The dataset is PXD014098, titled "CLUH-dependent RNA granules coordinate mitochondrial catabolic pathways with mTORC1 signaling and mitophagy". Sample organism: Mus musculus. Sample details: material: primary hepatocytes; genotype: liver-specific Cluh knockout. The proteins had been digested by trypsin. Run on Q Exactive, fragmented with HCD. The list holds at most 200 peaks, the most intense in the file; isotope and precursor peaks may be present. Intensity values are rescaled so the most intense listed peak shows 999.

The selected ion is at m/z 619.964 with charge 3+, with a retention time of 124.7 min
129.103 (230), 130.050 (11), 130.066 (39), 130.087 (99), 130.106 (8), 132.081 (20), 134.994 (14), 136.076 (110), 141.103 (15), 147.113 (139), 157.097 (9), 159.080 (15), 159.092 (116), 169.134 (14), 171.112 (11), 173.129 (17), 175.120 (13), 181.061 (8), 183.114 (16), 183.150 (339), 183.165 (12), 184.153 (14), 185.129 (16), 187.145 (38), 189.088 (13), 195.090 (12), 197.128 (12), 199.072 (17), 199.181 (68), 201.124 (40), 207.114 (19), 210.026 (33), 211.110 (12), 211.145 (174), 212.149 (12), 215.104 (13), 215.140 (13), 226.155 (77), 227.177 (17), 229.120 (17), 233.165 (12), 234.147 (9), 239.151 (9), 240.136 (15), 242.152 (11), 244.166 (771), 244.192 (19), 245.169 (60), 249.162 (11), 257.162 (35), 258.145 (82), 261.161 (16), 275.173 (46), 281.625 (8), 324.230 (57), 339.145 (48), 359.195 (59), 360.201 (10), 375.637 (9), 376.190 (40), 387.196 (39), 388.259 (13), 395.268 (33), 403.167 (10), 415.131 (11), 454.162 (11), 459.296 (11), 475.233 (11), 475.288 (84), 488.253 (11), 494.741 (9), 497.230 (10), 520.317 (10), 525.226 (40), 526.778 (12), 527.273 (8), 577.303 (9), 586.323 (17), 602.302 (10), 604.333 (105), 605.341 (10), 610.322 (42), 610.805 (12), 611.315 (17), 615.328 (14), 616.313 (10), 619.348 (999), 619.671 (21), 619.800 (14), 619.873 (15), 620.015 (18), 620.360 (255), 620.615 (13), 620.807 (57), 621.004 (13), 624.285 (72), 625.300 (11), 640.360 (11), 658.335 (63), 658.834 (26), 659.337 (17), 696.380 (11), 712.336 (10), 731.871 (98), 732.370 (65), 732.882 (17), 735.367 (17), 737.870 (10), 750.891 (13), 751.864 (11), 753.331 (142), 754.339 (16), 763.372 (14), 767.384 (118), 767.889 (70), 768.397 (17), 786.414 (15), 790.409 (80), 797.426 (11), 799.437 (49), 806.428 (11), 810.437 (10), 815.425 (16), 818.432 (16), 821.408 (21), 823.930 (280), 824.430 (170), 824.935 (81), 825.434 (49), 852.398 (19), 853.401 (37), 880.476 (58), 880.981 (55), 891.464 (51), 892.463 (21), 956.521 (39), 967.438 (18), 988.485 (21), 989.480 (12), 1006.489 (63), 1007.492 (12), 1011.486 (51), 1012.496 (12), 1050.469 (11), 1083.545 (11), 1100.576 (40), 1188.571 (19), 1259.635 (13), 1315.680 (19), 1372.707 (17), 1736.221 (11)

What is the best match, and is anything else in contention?
NSHWVEVDTWESLQK
Certainty: 0.99

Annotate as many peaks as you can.
147.113 y1, 275.173 y2, 388.259 y3, 475.288 y4, 604.333 y5, 790.409 y6, 891.464 y7, 1006.489 y8, 339.145 b3, 525.226 b4, 624.285 b5, 753.331 b6, 852.398 b7, 967.438 b8, 129.103 y1-18, 130.087 y1-17, 257.162 y2-18, 258.145 y2-17, 586.323 y5-18, 387.196 y6-17(2+), 988.485 y8-18, 494.741 y8-18(2+), 1315.680 y11-18, 658.335 y11-18(2+), 751.864 y12-17(2+), 1050.469 b9-18, 497.230 a4, 159.092 Imm-W, 605.341 y5 isotope, 658.834 y11-18(2+) isotope, 659.337 y11-18(2+) 2nd isotope, 754.339 b6 isotope, 892.463 y7 isotope, 989.480 y8-18 isotope, 1007.492 y8 isotope

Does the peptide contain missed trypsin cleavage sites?
Missed cleavages: none.

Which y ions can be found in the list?
y1, y2, y3, y4, y5, y6, y7 and y8.

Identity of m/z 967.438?
Ion: b8. m/z: 967.438. Corresponds to the first 8 residues (NSHWVEVD), charge 1+.

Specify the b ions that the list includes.
b3, b4, b5, b6, b7 and b8.